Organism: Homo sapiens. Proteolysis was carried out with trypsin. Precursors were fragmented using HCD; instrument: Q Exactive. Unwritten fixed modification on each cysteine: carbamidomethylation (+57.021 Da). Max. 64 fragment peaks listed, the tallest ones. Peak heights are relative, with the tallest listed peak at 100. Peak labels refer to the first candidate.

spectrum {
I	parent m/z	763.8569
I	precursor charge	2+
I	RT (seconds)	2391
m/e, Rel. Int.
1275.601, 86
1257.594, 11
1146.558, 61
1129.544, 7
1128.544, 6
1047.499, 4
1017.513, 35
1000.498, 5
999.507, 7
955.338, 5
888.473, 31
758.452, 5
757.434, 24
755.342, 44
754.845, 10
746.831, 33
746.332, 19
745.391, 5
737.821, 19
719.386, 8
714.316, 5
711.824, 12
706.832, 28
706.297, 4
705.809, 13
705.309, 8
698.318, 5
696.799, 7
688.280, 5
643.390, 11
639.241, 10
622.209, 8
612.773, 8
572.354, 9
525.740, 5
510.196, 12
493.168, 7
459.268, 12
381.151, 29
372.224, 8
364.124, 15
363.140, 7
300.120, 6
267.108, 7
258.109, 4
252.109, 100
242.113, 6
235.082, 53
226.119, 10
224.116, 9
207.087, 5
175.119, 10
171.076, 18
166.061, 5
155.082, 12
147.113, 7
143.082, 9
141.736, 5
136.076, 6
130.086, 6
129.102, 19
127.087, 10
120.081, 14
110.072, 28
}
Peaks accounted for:
y4: 459.268
y5 +L: 572.354
y6 +A: 643.390
y7 +N: 757.434
y8 +M: 888.473
y9 +E: 1017.513
y10 +E: 1146.558
y11 +E: 1275.601
y12 2+ +H: 706.832
b2 +NH: 252.109
b3 +E: 381.151
b4 +E: 510.196
b5 +E: 639.241
b10 2+: 612.773
b12 2+ +GQ: 705.309
y9-H2O: 999.507
y9-NH3: 1000.498
y10-H2O: 1128.544
y10-NH3: 1129.544
y11-H2O: 1257.594
y12-NH3 2+: 698.318
b2-NH3: 235.082
b3-H2O: 363.140
b3-NH3: 364.124
b4-NH3: 493.168
b5-NH3: 622.209
b12-NH3 2+: 696.799
a2: 224.116
parent-H2O 2+: 754.845
parent-NH3 2+: 755.342
int(HE): 267.108
Imm-H: 110.072
b12 2+ isotope: 705.809
Potential peptides: {"NHEEEMNALRGQV": 0.99}
Precursor mass error: +3.2 ppm; Bonds covered: 11 of 12; Measured neutral mass: 1525.699 Da